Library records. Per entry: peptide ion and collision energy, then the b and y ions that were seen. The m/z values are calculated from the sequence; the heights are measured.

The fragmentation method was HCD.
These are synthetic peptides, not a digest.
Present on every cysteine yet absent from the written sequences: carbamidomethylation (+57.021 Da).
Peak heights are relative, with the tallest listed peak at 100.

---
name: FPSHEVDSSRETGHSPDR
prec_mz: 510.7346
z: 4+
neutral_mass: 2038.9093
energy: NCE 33
mz_array: [474.231, 786.356, 387.199, 599.270, 175.119, 570.259, 721.835, 672.300, 614.787, 715.321, 697.330]
intensity_array: [100, 99, 86, 85, 84, 76, 63, 57, 40, 39, 23]
ion: ["y4", "y14++", "y3", "y16+++", "y1", "y15+++", "y13++", "y12++", "y11++", "b13++", "b6"]

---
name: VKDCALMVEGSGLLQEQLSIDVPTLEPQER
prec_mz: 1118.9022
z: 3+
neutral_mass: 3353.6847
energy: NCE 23
mz_array: [969.500, 1183.595, 529.273, 1144.069, 1383.711, 1086.556, 658.315, 1296.679, 1068.568, 929.956, 1473.744, 687.349, 917.458, 485.254, 175.119, 1046.501, 872.447, 1413.717, 1103.522, 1193.603, 1190.554, 1360.660, 818.390, 574.265, 1391.221, 1624.854, 771.400, 1496.796]
intensity_array: [100, 35, 26, 24, 20, 18, 16, 14, 12, 12, 12, 12, 11, 11, 10, 8, 8, 7, 7, 7, 7, 6, 6, 6, 6, 6, 6, 6]
ion: ["y8", "y10", "y4", "b21++", "y12", "b20++", "y5", "y11", "y9", "b17++", "b14", "b6", "b8", "y8++", "y1", "b9", "y7", "b26++", "b10", "b22++", "b11", "b13", "b7", "b5", "y25++", "y14", "y6", "y13"]

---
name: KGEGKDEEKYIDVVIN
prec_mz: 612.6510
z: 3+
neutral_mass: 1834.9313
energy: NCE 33
mz_array: [133.061, 746.370, 246.145, 795.904, 696.836, 639.322, 582.780, 732.883, 501.249, 315.166, 873.395, 500.283, 1001.490, 615.310, 1277.637, 1164.553, 744.352, 186.124, 852.446, 372.188, 1392.664, 345.213, 559.309]
intensity_array: [100, 72, 43, 36, 34, 21, 15, 11, 7, 6, 5, 5, 5, 5, 4, 4, 3, 3, 3, 2, 1, 1, 1]
ion: ["y1", "b13++", "y2", "b14++", "b12++", "b11++", "b10++", "y12++", "b9++", "b3", "b8", "b5", "b9", "b6", "b11", "b10", "b7", "b2", "b15++", "b4", "b12", "y3", "y5"]

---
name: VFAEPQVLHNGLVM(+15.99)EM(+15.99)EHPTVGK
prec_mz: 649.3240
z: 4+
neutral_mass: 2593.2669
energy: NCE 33
mz_array: [447.224, 247.144, 716.691, 501.303, 204.134, 147.113, 318.181, 251.155, 1074.532, 855.901, 638.362, 767.405, 912.443, 303.203, 961.977, 914.440, 914.442, 783.384, 645.297, 595.763, 1190.518, 684.340, 404.250, 568.298]
intensity_array: [100, 77, 71, 49, 44, 41, 30, 28, 25, 23, 16, 14, 14, 13, 12, 12, 12, 10, 10, 9, 9, 8, 7, 6]
ion: ["b4", "b2", "y19+++", "y5", "y2", "y1", "b3", "y5++", "y19++", "y15++", "y6", "y7", "y16++", "y3", "y17++", "y8", "b16++", "y21+++", "y11++", "y10++", "y10", "y18+++", "y4", "b10++"]

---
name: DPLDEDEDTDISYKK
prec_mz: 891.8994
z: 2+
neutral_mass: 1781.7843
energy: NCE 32
mz_array: [213.087, 834.386, 326.171, 441.198, 1457.628, 525.303, 1213.558, 638.387, 275.208, 1342.601, 147.113, 570.241, 969.489, 438.271, 854.462, 1570.712, 814.310, 929.337]
intensity_array: [100, 91, 76, 72, 70, 65, 52, 49, 46, 44, 37, 36, 33, 31, 29, 29, 18, 16]
ion: ["b2", "y14++", "b3", "b4", "y12", "y4", "y10", "y5", "y2", "y11", "y1", "b5", "y8", "y3", "y7", "y13", "b7", "b8"]

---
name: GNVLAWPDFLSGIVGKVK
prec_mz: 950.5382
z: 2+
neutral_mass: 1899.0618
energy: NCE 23
mz_array: [1259.736, 641.341, 455.261, 723.411, 1445.815, 1516.852, 815.472, 271.140, 384.224, 147.113]
intensity_array: [100, 49, 31, 22, 20, 8, 8, 7, 5, 4]
ion: ["y12", "b6", "b5", "y13++", "y13", "y14", "y15++", "b3", "b4", "y1"]

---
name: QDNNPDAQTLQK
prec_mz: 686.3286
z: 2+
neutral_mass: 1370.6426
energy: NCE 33
mz_array: [900.479, 688.399, 244.093, 489.303, 450.743, 147.113, 803.426, 275.171, 617.362, 1128.564, 358.136, 1014.521, 472.179, 388.255, 1243.591]
intensity_array: [100, 24, 24, 21, 21, 18, 18, 17, 12, 12, 11, 11, 10, 7, 4]
ion: ["y8", "y6", "b2", "y4", "y8++", "y1", "y7", "y2", "y5", "y10", "b3", "y9", "b4", "y3", "y11"]

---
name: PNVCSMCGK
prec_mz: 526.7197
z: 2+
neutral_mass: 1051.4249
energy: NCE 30
mz_array: [212.103, 955.379, 742.268, 841.336, 582.237, 311.171, 364.165, 147.113, 204.134, 495.205, 471.202, 558.234, 421.172, 371.638]
intensity_array: [100, 92, 89, 84, 47, 37, 32, 21, 18, 14, 3, 3, 3, 2]
ion: ["b2", "y8", "y6", "y7", "y5", "b3", "y3", "y1", "y2", "y4", "b4", "b5", "y7++", "y6++"]

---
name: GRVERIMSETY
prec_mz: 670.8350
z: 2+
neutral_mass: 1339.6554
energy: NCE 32
mz_array: [529.774, 283.129, 182.081, 1127.540, 580.298, 299.675, 442.241, 214.130, 899.429, 1028.472, 421.737, 642.324, 465.253, 598.342, 356.217]
intensity_array: [100, 90, 85, 41, 40, 27, 25, 22, 19, 17, 15, 11, 10, 7, 6]
ion: ["b9++", "y2", "y1", "y9", "b10++", "b5++", "b4", "b2", "y7", "y8", "b7++", "y10++", "b8++", "b5", "b6++"]

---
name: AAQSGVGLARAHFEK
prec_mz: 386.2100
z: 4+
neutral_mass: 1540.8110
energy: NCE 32
mz_array: [514.785, 147.113, 143.081, 592.830, 636.346, 564.320, 429.733, 423.224, 276.155, 343.526, 486.275, 858.458, 271.140]
intensity_array: [100, 32, 22, 20, 17, 16, 16, 16, 14, 7, 7, 4, 4]
ion: ["y9++", "y1", "b2", "y11++", "y12++", "y10++", "y7++", "y3", "y2", "y9+++", "y8++", "y7", "b3"]